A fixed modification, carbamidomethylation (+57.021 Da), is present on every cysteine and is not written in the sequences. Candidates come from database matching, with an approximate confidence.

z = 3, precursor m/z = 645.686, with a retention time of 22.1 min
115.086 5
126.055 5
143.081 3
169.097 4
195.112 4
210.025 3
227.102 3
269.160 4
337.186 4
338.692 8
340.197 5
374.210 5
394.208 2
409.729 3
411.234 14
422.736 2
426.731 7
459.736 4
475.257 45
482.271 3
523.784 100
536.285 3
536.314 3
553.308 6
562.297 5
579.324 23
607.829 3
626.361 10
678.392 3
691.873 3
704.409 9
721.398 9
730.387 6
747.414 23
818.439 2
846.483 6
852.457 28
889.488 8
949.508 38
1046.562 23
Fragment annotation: y5 at 626.361 | y7 at 852.457 | y7++ at 426.731 | y8 at 949.508 | y8++ at 475.257 | y9 at 1046.562 | y9++ at 523.784 | y11++ at 607.829 | y13++ at 691.873 | b4 at 411.234 | b5 at 482.271 | b6 at 553.308 | b8 at 721.398 | b9++ at 409.729 | b10 at 889.488 | b4-NH3 at 394.208 | b6-NH3 at 536.285 | int(AA-CO) at 115.086 | int(AA) at 143.081 | int(AP) at 169.097 | int(PP) at 195.112 | int(PE) at 227.102 | int(APAP) at 337.186 | int(PKAAPA) at 536.314
Peptide: [+43.0058]-AAPKAAPAPAPPPEPERPK
P(correct): 0.99
Competing matches: none close
Modified residues: carbamylation on the N-terminus; Molecular formula: C87H139N25O25; Theoretical neutral mass: 1934.0374 Da; Protein: Myosin light chain 3 (MYL3, P08590); Position in protein: 15-33; Neutral mass: 1934.036 Da

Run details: The material is from Homo sapiens. The sample: clinical group: histologically normal; time: adult; material: esophagus; extract: SDS-PAGE gel protein fractionation; method: gel fractionation, LTQ Orbitrap Velos; fraction: 05. Enzyme used for proteolysis: trypsin. Fragmented by HCD.